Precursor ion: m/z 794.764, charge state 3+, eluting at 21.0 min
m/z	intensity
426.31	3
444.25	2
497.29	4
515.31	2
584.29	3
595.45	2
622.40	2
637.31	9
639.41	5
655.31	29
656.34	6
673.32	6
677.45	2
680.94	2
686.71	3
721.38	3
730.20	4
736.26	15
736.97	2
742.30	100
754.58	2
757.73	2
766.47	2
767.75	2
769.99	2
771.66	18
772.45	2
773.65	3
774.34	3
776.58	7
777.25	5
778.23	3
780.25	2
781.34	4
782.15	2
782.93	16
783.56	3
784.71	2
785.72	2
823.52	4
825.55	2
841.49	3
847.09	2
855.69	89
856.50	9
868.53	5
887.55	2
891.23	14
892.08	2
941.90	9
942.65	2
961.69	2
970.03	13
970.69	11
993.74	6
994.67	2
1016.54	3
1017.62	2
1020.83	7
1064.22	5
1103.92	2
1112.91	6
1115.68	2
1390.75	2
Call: GTPSTGTAPAPGPTPVPASVPRPAAK (0.99)
Monoisotopic mass: 2381.2703 Da
Intensity explained: 71%
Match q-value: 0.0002
Neutral mass: 2381.270 Da
Order taken from the database: G1-T2, P9-A10, P11-T14, P15-V16, P17-V20, P21-K26
Interpreted peaks:
ion	m/z
y24(3+)	742.30
y18(2+)	855.69
b8-18	655.31
y16(2+)	771.66
y24-18(3+)	736.26
y19(2+)	891.23
y21(2+)	970.03
y20(2+)	941.90
y22(2+)	1020.83
b8-18 13C	656.34
b8	673.32
y24(2+)	1112.91
y10	993.74
y23(2+)	1064.22
y6	639.41
y10(2+)	497.29
y7-17	721.38
b7-18	584.29
b10	841.49
b5-18	426.31
y12(2+)	595.45
y10 13C	994.67

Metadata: The sample analysed here came from Rattus norvegicus. Experimental condition: strain: Brown Norway; material: retina. Enzymatic digestion was performed using trypsin. The data come from LTQ Orbitrap Velos. Low-resolution MS/MS; allow 0.5 m/z on fragment masses.